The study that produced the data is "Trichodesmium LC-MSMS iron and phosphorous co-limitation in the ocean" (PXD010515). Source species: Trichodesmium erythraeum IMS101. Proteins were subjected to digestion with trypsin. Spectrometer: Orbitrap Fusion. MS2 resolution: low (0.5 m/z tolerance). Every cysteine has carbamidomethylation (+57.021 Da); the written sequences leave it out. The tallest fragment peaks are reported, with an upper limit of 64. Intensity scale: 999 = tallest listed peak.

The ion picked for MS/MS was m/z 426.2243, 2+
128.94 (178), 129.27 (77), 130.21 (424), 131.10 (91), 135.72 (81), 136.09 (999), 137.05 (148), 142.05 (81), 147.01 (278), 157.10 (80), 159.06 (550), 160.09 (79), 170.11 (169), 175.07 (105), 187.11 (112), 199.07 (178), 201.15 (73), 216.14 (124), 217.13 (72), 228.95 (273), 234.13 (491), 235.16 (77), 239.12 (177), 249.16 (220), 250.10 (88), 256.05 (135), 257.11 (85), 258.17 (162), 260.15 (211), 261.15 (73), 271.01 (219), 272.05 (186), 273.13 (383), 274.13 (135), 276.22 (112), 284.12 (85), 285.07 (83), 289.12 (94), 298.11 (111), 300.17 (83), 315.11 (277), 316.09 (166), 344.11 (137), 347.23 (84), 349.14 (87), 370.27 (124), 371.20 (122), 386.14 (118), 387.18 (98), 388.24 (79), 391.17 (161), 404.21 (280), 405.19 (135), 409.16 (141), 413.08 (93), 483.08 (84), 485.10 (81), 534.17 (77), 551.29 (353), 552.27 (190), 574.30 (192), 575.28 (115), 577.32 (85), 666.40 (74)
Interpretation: NWFGLSK
Chance of being right: 98%
Next best: none found
Chemical formula: C41H58N10O10
Error: +0.4 ppm
Matched intensity: 25%
Backbone bonds with an ion: 5 of 6
From protein: PepSY-associated TM helix (Tery_4489, Q10W99)
Location: 36-42
Taxon: Trichodesmium erythraeum
Peak assignments:
* 147.01 = y1 +K
* 234.13 = y2 +S
* 347.23 = y3 +L
* 404.21 = y4 +G
* 551.29 = y5 +F
* 129.27 = y1-H2O
* 534.17 = y5-NH3
* 284.12 = b2-NH3
* 273.13 = a2
* 159.06 = imm. W